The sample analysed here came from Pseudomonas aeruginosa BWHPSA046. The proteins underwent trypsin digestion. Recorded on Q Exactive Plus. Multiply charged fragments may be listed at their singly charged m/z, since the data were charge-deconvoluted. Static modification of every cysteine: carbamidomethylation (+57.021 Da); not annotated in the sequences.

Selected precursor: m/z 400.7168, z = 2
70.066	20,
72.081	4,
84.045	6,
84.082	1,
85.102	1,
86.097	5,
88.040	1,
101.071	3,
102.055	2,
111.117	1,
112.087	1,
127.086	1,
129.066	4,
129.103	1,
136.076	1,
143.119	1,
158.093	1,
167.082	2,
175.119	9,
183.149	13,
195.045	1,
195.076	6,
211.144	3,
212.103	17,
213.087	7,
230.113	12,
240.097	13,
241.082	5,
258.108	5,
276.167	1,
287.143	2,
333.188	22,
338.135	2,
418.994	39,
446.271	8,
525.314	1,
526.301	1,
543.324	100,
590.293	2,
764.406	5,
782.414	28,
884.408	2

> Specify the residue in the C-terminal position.
Arginine, symbol R.

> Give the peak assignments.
[(175.119, "y1 +R"), (276.167, "y2 +T"), (333.188, "y3 +G"), (446.271, "y4 +I"), (543.324, "y5 +P"), (258.108, "b2 +QE"), (158.093, "y1-NH3"), (525.314, "y5-H2O"), (526.301, "y5-NH3"), (240.097, "b2-H2O"), (241.082, "b2-NH3"), (338.135, "b3-NH3"), (101.071, "a1"), (230.113, "a2"), (183.149, "internal PI-CO"), (211.144, "internal PI"), (70.066, "imm. P"), (84.045, "imm. E-H2O"), (86.097, "imm. L/I"), (102.055, "imm. E"), (112.087, "imm. R-NH3")]

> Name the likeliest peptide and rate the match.
QEPIGTR, probability 0.99

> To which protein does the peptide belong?
Large ribosomal subunit protein uL14 (rplN, Q9HWE5), residues 91 to 97.

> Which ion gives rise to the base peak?
At m/z 543.324 the ion is y5, which denotes the last 5 residues (PIGTR), charge 1+.

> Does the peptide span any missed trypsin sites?
Zero missed sites.